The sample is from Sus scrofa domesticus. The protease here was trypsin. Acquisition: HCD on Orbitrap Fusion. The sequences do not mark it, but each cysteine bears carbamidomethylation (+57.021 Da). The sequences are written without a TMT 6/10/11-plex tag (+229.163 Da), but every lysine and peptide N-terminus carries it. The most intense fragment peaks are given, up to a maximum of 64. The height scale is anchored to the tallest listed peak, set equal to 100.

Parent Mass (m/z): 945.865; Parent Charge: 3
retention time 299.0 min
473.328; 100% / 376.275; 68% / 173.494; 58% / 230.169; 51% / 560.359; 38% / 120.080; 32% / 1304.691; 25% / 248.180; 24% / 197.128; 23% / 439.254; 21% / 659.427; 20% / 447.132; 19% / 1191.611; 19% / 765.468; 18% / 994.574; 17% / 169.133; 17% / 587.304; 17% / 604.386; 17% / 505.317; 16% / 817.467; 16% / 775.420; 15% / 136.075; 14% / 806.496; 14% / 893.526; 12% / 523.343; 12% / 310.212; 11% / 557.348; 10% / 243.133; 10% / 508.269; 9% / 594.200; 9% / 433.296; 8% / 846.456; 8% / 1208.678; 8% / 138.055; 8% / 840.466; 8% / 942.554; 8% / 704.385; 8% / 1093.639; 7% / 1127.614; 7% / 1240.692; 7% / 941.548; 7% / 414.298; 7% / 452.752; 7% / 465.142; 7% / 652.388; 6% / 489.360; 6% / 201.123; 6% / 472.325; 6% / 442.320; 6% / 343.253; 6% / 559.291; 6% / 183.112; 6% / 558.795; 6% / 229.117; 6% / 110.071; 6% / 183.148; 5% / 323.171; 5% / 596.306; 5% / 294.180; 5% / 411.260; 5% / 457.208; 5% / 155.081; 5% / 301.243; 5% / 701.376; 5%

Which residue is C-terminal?
Lysine, i.e. K.

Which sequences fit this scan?
LVDM[+15.9949]LSETGLPVIEVTSFVSPK (confidence 0.99)

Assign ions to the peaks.
120.080 is immonium F; 169.133 is int PV-CO; 183.112 is int LS-H2O; 197.128 is int PV; 201.123 is int LS; 229.117 is int EV; 230.169 is tag ion; 243.133 is int IE; 310.212 is int LPV; 343.253 is b1; 376.275 is y1; 439.254 is int PVIE; 442.320 is b2; 473.328 is y2; 557.348 is b3; 560.359 is y3; 659.427 is y4; 704.385 is b4; 806.496 is y5; 817.467 is b5; 893.526 is y6; 994.574 is y7; 1093.639 is y8; 1127.614 is b9-CH4SO; 1191.611 is b9; 1240.692 is b10-CH4SO; 1304.691 is b10

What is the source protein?
hydroxymethylglutaryl-CoA lyase (HMGCL, I3LIL5), residues 107 to 128 (not unique: other genes encoding it, 1).

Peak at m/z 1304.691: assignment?
Ion: b10. m/z: 1304.691. Corresponds to the first 10 residues (LVDMLSETGL), charge 1+.